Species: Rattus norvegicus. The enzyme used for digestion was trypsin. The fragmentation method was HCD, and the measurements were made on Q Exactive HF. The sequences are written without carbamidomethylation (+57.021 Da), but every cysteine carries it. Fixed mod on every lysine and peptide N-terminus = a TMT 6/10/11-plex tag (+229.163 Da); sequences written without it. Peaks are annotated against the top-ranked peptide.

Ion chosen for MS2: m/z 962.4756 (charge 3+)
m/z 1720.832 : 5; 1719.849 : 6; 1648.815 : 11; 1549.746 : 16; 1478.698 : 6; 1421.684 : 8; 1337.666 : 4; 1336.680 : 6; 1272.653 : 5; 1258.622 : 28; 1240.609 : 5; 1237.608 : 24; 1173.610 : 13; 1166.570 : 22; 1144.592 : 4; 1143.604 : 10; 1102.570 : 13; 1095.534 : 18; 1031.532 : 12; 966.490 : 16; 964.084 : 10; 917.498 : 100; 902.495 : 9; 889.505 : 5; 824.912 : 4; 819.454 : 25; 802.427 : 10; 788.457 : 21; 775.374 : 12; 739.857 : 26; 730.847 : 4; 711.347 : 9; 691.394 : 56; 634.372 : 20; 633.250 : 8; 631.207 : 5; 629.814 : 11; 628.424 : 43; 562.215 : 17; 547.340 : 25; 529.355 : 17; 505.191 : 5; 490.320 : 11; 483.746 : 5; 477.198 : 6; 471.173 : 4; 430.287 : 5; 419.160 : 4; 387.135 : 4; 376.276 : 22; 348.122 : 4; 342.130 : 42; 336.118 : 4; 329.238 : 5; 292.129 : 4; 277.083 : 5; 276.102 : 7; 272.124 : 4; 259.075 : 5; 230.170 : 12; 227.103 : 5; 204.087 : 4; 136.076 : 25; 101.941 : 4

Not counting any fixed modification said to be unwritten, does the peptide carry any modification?
Yes. To be listed: oxidation on M17.

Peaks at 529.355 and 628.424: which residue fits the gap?
The interval measures 99.069 and matches valine (V), residue mass 99.068.

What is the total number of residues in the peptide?
The peptide is 23 residues long.

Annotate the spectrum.
y_1 +K = 376.276 | y_2 +N = 490.320 | y_3 +G = 547.340 | y_4 +S = 634.372 | y_5 +G = 691.394 | y_6 +Q = 819.454 | y_7 +M(ox) = 966.490 | y_7(2+) = 483.746 | y_8 +E = 1095.534 | y_9 +A = 1166.570 | y_10 +A = 1237.608 | y_11 +V = 1336.680 | b_1 +V = 329.238 | b_2 +T = 430.287 | b_3 +V = 529.355 | b_4 +V = 628.424 | b_5 +C = 788.457 | b_6 +E = 917.498 | b_8 +PE = 1143.604 | b_9 +D = 1258.622 | b_10 +Y = 1421.684 | b_11 +G = 1478.698 | b_12 +A = 1549.746 | b_13 +V = 1648.815 | b_14 +A = 1719.849 | y_6-NH3 = 802.427 | y_7-CH4SO = 902.495 | y_8-CH4SO = 1031.532 | y_9-CH4SO = 1102.570 | y_10-CH4SO = 1173.610 | b_9-H2O = 1240.609 | a_6 = 889.505 | int EP = 227.103 | int EM(ox)-H2O = 259.075 | int AAE = 272.124 | int M(ox)Q = 276.102 | int EM(ox) = 277.083 | int YGA = 292.129 | int DYG = 336.118 | int PED = 342.130 | int AEM(ox) = 348.122 | int CEP = 387.135 | int AAEM(ox) = 419.160 | int EPED = 471.173 | int PEDY = 505.191 | int PEDYG = 562.215 | int PEDYGA = 633.250 | imm(Y) = 136.076 | intact tag = 230.170

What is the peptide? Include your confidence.
VTVVCEPEDYGAVAAEM(ox)QGSGNK, near certain